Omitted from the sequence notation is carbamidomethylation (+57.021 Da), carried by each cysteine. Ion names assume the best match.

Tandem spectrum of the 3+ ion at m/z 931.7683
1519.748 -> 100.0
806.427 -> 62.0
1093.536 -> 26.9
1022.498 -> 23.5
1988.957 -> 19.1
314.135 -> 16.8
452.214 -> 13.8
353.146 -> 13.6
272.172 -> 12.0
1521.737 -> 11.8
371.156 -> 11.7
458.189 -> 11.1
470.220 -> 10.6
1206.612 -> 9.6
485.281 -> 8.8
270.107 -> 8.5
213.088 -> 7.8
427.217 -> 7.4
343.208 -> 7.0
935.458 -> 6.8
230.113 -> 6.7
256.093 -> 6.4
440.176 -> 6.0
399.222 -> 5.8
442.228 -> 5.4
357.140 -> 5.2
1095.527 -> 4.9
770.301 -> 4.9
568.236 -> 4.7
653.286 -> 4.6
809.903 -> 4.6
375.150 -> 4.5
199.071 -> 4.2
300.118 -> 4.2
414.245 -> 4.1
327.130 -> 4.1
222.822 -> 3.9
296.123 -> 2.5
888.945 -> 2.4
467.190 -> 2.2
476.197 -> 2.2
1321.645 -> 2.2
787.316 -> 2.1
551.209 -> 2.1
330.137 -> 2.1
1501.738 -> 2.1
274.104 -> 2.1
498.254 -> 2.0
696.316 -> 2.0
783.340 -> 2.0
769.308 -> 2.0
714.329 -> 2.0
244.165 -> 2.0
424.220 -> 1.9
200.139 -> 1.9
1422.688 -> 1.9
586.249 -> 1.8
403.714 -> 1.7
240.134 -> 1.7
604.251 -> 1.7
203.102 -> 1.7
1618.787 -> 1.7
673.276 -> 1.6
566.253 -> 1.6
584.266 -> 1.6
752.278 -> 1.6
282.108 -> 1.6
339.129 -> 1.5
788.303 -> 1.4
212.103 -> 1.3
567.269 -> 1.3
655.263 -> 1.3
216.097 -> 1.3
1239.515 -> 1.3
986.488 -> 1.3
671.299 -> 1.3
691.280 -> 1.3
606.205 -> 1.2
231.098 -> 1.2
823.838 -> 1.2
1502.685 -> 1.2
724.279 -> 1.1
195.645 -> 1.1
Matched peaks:
272.172	y_2
343.208	y_3
414.245	y_4
485.281	y_5
806.427	y_8
403.714	y_8^2+
935.458	y_9
1022.498	y_10
1093.536	y_11
1206.612	y_12
1321.645	y_13
1422.688	y_14
1519.748	y_15
1618.787	y_16
809.903	y_16^2+
888.945	y_18^2+
1988.957	y_20
1095.527	y_22^2+
274.104	b_3
375.150	b_4
476.197	b_5
604.251	b_6
691.280	b_7
1501.738	y_15-H2O
986.488	y_20-NH3^2+
256.093	b_3-H2O
357.140	b_4-H2O
458.189	b_5-H2O
586.249	b_6-H2O
673.276	b_7-H2O
787.316	b_8-H2O
788.303	b_8-NH3
203.102	internal-TT
212.103	internal-NP
213.088	internal-PD
216.097	internal-QS
230.113	internal-TQ
231.098	internal-ET
240.134	internal-AAP
270.107	internal-PDG
296.123	internal-PTD-H2O
314.135	internal-PTD
327.130	internal-NPD
371.156	internal-PDGT
399.222	internal-TVPT
427.217	internal-PTDI
470.220	internal-PDGTV
498.254	internal-PTDIA
Putative IDs:
  GSETTQSNPDGTVPTDIASEPSHAAAPR | 99%
PTMs: none
Elemental formula: C114H181N35O47
Share of listed intensity explained: 79%
Bonds covered: 20 of 27
From protein: Uncharacterized protein (BJF96_g4449, A0AA44WKA5)
Protein's organism: Verticillium dahliae
Measured neutral mass: 2792.283 Da
Residues whose order the peaks leave open: G1-E3, P9-D10, G11-T12, P21-H23, P27-R28

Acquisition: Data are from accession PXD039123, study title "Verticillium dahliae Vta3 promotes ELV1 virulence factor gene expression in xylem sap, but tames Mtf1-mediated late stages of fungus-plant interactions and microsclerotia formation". The specimen is from Verticillium dahliae JR2. Proteins were proteolysed with trypsin. Spectrometer: Q Exactive HF. Note that fragments of known charge are reported as if singly charged.